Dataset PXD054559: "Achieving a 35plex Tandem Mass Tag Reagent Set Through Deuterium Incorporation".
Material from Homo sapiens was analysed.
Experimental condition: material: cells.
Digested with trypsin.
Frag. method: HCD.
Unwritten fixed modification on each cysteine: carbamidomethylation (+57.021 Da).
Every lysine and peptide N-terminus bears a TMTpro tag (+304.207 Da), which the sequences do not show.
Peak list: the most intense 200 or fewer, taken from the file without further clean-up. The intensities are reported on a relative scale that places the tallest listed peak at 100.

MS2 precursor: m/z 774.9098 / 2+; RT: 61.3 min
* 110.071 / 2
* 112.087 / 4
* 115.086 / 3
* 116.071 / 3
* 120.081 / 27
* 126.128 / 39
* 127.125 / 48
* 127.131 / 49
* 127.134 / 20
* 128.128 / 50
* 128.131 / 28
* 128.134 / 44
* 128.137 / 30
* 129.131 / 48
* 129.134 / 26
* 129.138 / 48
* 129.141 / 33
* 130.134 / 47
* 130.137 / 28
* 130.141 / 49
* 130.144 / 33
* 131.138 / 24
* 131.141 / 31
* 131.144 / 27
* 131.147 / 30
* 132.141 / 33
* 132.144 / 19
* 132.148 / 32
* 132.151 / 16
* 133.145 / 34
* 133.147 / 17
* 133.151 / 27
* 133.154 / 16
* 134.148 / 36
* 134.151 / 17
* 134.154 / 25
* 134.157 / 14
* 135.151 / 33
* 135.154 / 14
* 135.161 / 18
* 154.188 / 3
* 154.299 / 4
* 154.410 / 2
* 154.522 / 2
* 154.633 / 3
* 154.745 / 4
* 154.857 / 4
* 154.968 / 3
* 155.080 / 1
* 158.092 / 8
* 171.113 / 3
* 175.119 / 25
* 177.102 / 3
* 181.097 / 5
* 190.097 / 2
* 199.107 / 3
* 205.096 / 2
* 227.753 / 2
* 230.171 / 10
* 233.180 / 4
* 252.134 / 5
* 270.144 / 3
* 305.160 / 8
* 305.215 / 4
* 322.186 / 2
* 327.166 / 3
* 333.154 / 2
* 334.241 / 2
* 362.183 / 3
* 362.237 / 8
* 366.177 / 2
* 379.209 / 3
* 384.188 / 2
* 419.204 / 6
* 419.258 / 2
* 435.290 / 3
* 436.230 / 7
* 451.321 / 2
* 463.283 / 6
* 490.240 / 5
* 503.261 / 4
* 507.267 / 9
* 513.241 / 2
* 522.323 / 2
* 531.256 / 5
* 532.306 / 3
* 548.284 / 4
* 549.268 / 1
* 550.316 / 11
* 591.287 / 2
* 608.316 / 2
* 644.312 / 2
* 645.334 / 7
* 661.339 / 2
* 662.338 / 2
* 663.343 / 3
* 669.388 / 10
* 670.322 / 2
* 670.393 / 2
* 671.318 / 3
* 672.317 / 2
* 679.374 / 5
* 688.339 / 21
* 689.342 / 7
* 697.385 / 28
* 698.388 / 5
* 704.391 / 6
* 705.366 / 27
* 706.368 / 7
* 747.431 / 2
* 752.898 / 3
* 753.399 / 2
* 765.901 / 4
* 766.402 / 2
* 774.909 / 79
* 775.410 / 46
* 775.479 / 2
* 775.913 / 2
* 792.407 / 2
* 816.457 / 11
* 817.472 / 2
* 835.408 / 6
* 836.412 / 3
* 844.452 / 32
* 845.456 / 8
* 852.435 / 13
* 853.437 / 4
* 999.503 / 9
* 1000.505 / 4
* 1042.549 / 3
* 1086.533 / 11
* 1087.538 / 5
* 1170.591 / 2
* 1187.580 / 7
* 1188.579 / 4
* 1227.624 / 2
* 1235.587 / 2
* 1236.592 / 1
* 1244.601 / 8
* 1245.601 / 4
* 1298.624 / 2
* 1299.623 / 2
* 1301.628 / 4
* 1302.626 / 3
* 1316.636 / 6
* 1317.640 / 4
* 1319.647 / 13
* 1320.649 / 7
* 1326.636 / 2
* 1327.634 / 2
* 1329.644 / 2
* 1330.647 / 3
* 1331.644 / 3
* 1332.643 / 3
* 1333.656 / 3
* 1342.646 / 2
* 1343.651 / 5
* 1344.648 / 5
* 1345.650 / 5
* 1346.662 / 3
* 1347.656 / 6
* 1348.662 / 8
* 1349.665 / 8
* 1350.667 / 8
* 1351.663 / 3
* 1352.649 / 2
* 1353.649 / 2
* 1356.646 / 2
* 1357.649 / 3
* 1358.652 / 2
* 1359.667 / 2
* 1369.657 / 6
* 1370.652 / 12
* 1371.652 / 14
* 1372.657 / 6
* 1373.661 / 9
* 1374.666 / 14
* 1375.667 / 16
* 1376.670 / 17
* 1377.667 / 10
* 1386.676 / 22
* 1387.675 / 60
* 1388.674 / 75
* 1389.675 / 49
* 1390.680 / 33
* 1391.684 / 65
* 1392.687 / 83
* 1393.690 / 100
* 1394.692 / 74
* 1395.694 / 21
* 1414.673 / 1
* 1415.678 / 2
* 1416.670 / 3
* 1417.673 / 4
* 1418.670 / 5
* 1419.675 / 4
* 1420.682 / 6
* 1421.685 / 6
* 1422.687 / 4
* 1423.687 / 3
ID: GTSFFPTAGGFR
Assignment confidence: 99%
PTMs: only the fixed ones
Molecular formula: C66[13C]7H106N16[15N]2O19
Bonds covered: 11 of 11
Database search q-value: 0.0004
Protein: Claspin (CLSPN, Q9HAW4)
Species: Homo sapiens
Fragment assignments: 175.119 y1 +R, 322.186 y2 +F, 379.209 y3 +G, 436.230 y4 +G, 507.267 y5 +A, 608.316 y6 +T, 705.366 y7 +P, 852.435 y8 +F, 999.503 y9 +F, 1086.533 y10 +S, 1187.580 y11 +T, 362.237 b1 +G, 463.283 b2 +T, 550.316 b3 +S, 697.385 b4 +F, 844.452 b5 +F, 1042.549 b7 +PT, 1227.624 b10 +AGG, 158.092 y1-NH3, 305.160 y2-NH3, 362.183 y3-NH3, 419.204 y4-NH3, 490.240 y5-NH3, 591.287 y6-NH3, 688.339 y7-NH3, 835.408 y8-NH3, 532.306 b3-H2O, 679.374 b4-H2O, 334.241 a1, 435.290 a2, 522.323 a3, 669.388 a4, 816.457 a5, 765.901 parent-H2O++, 774.909 parent++, 252.134 int(PTA-H2O), 270.144 int(PTA), 327.166 int(PTAG), 333.154 int(AGGF), 384.188 int(PTAGG), 531.256 int(PTAGGF), 112.087 immonium R-NH3, 120.081 immonium F, 305.215 cleaved tag, 126.128 reporter, 127.125 reporter, 127.131 reporter, 127.134 reporter, 128.128 reporter, 128.131 reporter, 128.134 reporter, 128.137 reporter, 129.131 reporter, 129.134 reporter, 129.138 reporter, 129.141 reporter, 130.134 reporter, 130.137 reporter, 130.141 reporter, 130.144 reporter, 131.138 reporter, 131.141 reporter, 131.144 reporter, 131.147 reporter, 132.141 reporter, 132.144 reporter, 132.148 reporter, 132.151 reporter, 133.145 reporter, 133.147 reporter, 133.151 reporter, 133.154 reporter, 134.148 reporter, 134.151 reporter, 134.154 reporter, 134.157 reporter, 135.151 reporter, 135.154 reporter, 135.161 reporter, 670.393 a4 isotope, 689.342 y7-NH3 isotope, 698.388 b4 isotope, 706.368 y7 isotope, 766.402 parent-H2O++ isotope, 775.410 parent++ isotope, 775.913 parent++ 2nd isotope, 836.412 y8-NH3 isotope, 845.456 b5 isotope, 853.437 y8 isotope, 1000.505 y9 isotope, 1087.538 y10 isotope, 1188.579 y11 isotope